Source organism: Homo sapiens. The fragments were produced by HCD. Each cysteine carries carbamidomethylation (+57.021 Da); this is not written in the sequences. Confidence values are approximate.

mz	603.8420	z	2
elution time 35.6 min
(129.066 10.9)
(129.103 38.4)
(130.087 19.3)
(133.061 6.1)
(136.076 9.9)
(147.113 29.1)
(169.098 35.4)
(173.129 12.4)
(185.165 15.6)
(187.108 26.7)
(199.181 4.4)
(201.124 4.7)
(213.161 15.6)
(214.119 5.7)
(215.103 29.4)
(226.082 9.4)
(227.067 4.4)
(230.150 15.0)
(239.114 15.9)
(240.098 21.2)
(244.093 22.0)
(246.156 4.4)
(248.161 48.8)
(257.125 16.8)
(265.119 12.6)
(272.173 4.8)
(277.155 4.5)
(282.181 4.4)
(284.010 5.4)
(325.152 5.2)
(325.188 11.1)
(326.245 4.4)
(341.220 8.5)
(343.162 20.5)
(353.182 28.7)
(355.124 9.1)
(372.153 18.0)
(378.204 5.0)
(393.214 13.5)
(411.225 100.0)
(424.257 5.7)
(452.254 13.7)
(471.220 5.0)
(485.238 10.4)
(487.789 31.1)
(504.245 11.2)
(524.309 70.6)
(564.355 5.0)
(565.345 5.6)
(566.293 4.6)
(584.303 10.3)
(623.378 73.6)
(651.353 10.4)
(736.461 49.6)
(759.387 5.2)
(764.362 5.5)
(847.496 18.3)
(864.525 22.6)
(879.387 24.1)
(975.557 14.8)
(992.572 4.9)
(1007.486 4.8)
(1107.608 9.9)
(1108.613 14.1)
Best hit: VDQQIVIYTK
ID confidence: very high
Theoretical neutral mass: 1205.6656 Da
Explained intensity: 73%
From protein: Tetraspanin-5 (TSPAN5, P62079)
Protein positions: 210-219
Precursor neutral mass: 1205.669 Da
Residues whose order the peaks leave open: none
Explained peaks: y3 (411.23), y5 (623.38), y4 (524.31), y6 (736.46), y2 (248.16), y1-H2O (129.10), y8-H2O++ (487.79), b2 (215.10), y1 (147.11), a2 (187.11), y7 (864.53), int DQ (244.09), b3 (343.16), y1-NH3 (130.09), y7-NH3 (847.50), int DQQ (372.15), int QQ (257.13), int IV (213.16), int IV-CO (185.17), y2-H2O (230.15), y8-NH3 (975.56), y3-H2O (393.21), int YT (265.12), int DQQI (485.24), b5 (584.30), immonium Y (136.08), y9 (1107.61), int QIV (341.22), b3-H2O (325.15), int IYT (378.20), b4 (471.22), y8 (992.57), b5-H2O (566.29), int IY (277.16), int IVI (326.25)